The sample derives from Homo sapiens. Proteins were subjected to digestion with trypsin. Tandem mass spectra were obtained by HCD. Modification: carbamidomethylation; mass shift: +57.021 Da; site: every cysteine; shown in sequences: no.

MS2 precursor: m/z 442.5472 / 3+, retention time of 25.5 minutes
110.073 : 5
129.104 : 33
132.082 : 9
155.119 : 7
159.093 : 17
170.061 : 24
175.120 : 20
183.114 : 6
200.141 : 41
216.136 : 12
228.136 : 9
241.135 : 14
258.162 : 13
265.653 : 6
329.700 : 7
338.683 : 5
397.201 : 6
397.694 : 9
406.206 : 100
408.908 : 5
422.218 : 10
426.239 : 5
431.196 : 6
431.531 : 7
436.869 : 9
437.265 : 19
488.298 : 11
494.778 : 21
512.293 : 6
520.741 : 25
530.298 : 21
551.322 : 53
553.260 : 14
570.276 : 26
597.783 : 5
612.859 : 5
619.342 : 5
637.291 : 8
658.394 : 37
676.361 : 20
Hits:
#1 WVNDPHRMDR (90%)
Elemental formula: C56H84N20O16S
Error: +7.7 ppm
Matched intensity: 36%
Backbone bonds with an ion: 4 of 9
Protein: Golgi phosphoprotein 3 (GOLPH3, Q9H4A6)
Taxon: Homo sapiens
What each peak is:
110.073 : 5 imm(H)
129.104 : 33 ?
132.082 : 9 ?
155.119 : 7 ?
159.093 : 17 imm(W)
170.061 : 24 ?
175.120 : 20 y1+
183.114 : 6 ?
200.141 : 41 ?
216.136 : 12 ?
228.136 : 9 ?
241.135 : 14 ?
258.162 : 13 a2+
265.653 : 6 ?
329.700 : 7 ?
338.683 : 5 ?
397.201 : 6 y6-H2O++
397.694 : 9 y6-NH3++
406.206 : 100 y6++
408.908 : 5 ?
422.218 : 10 ?
426.239 : 5 ?
431.196 : 6 ?
431.531 : 7 ?
436.869 : 9 precursor-NH3+++
437.265 : 19 ?
488.298 : 11 ?
494.778 : 21 ?
512.293 : 6 ?
520.741 : 25 y8++
530.298 : 21 ?
551.322 : 53 ?
553.260 : 14 ?
570.276 : 26 y9++
597.783 : 5 ?
612.859 : 5 ?
619.342 : 5 ?
637.291 : 8 PHRMD internal
658.394 : 37 ?
676.361 : 20 ?